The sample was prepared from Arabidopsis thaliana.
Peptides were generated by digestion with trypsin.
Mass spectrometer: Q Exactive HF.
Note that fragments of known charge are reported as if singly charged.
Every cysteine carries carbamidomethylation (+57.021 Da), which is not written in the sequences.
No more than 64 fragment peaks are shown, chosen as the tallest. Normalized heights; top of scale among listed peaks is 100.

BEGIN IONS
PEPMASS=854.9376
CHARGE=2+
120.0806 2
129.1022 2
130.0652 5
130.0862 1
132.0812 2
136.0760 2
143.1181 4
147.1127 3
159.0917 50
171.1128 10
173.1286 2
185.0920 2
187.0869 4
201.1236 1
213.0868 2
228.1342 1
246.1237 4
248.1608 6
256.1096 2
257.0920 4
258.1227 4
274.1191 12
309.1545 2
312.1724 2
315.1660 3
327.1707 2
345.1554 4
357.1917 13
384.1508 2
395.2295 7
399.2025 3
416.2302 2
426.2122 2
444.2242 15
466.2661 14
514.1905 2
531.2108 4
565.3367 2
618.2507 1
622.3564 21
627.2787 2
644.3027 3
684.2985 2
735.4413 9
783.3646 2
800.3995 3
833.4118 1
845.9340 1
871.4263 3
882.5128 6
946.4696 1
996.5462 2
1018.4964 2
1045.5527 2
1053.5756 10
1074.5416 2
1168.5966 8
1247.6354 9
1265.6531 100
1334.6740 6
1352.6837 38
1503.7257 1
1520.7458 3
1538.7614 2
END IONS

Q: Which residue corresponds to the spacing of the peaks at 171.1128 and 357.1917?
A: The residue mass of tryptophan (W) is 186.0793, which matches the gap of 186.0789.

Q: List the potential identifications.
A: VAWSPDGNFIGVAFTK [high]

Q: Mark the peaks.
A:
ion	m/z
immonium F	120.08
y1-H2O	129.10
y1-NH3	130.09
a2	143.12
y1	147.11
immonium W	159.09
b2	171.11
int SP	185.09
int PD	213.09
int GVA	228.13
int WS-CO	246.12
y2	248.16
int WS-H2O	256.11
int AW	258.12
int WS	274.12
int AWS	345.16
b3	357.19
int PDGN	384.15
y3	395.23
a4	416.23
b4-H2O	426.21
b4	444.22
y4	466.27
y5	565.34
y6	622.36
int PDGNFI	644.30
y7	735.44
precursor-H2O²⁺	845.93
y8	882.51
y9	996.55
y10	1053.58
y11	1168.60
y12-H2O	1247.64
y12	1265.65
y13-H2O	1334.67
y13	1352.68
y14-H2O	1520.75
y14	1538.76

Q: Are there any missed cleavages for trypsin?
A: No missed sites.

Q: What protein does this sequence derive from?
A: Topless-related protein 3 (TPR3, Q84JM4), residues 413 to 428; it is shared, with other genes numbering 3.

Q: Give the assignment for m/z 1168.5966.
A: Assignment for m/z 1168.5966: y11, i.e. the last 11 residues (DGNFIGVAFTK), charge 1+.